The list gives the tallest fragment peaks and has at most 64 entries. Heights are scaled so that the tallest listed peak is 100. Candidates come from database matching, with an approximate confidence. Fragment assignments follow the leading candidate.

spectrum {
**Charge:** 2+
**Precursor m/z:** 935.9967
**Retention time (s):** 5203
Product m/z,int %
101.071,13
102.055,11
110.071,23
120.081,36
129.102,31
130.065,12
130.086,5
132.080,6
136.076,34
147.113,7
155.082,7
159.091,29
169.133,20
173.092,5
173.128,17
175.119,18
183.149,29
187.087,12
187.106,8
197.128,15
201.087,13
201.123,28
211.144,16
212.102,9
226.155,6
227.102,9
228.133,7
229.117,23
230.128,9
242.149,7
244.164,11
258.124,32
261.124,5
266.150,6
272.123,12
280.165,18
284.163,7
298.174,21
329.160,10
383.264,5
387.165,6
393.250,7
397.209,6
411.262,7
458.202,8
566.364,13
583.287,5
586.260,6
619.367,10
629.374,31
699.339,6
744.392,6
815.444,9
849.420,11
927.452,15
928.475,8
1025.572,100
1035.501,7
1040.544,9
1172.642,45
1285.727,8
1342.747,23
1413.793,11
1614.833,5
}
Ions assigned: y1 = 175.12, y5 = 629.37, y6 = 744.39, y7 = 815.44, y9 = 1025.57, y10 = 1172.64, y11 = 1285.73, y12 = 1342.75, y13 = 1413.79, b2 = 258.12, b3 = 329.16, b4 = 458.20, b6 = 586.26, b7 = 699.34, a2 = 230.13, internal AE-28 = 173.09, internal PI-28 = 183.15, internal AE = 201.09, internal DL-28 = 201.12, internal PI = 211.14, internal LN = 228.13, internal DL = 229.12, internal AGL = 242.15, internal AEA = 272.12, internal WAE = 387.17, internal PIAD = 397.21, immonium E = 102.06, immonium F = 120.08, immonium W = 159.09
Leading candidate: AWAEAGLFPIADLNNLR [very high, 99%]
Mods: none
Theoretical neutral mass: 1869.9737 Da
Bonds covered: 11 of 16
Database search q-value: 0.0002
Cleavage: one end was not made by the enzyme
Residues the ladder does not order: A1-W2, P9-I10, L13-L16

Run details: The sample was sourced from Drosophila melanogaster. The peptides result from digestion with trypsin. The mass spectrometer used was Q Exactive, with HCD as the fragmentation method.